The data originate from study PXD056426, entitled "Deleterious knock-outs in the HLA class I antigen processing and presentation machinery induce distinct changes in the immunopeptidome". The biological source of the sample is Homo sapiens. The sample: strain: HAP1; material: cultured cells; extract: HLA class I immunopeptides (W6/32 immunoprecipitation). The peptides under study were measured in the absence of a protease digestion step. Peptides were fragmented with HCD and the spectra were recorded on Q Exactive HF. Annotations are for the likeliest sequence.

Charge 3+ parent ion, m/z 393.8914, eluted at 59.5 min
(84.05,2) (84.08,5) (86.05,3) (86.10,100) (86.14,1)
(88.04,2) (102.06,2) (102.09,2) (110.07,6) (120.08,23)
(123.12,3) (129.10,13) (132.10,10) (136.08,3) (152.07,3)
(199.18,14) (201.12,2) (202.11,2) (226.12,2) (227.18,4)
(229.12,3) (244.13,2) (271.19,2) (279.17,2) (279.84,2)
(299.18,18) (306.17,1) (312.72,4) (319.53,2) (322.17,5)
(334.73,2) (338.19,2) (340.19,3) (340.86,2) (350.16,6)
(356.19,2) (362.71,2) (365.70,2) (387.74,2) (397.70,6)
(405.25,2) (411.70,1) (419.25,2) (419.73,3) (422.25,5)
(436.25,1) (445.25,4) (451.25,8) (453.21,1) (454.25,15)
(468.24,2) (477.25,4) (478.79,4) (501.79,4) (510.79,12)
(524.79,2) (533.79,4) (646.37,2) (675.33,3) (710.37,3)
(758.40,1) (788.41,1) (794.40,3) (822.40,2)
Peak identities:
132.10 y1
279.17 y2
710.37 y6
419.73 y7^2+
477.25 y8^2+
533.79 y9^2+
356.19 y9^3+
227.18 b2
451.25 b8^2+
524.79 b9^2+
646.37 y6-CH4SO
387.74 y7-CH4SO^2+
445.25 y8-CH4SO^2+
468.24 y8-H2O^2+
501.79 y9-CH4SO^2+
199.18 a2
201.12 LD-CO internal
229.12 LD internal
244.13 DK internal
84.08 immonium K-NH3
86.10 immonium L/I
88.04 immonium D
120.08 immonium F
Peptide: ILDKGRAM(ox)FL
Confidence: 99%
Mods: oxidation on M8; Calculated monoisotopic mass: 1178.6482 Da; Precursor mass error: +3.6 ppm; Explained intensity: 57%; Cleavages seen: 6 of 9; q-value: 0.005; From protein: Anaphase-promoting complex subunit 5 (ANAPC5, Q9UJX4)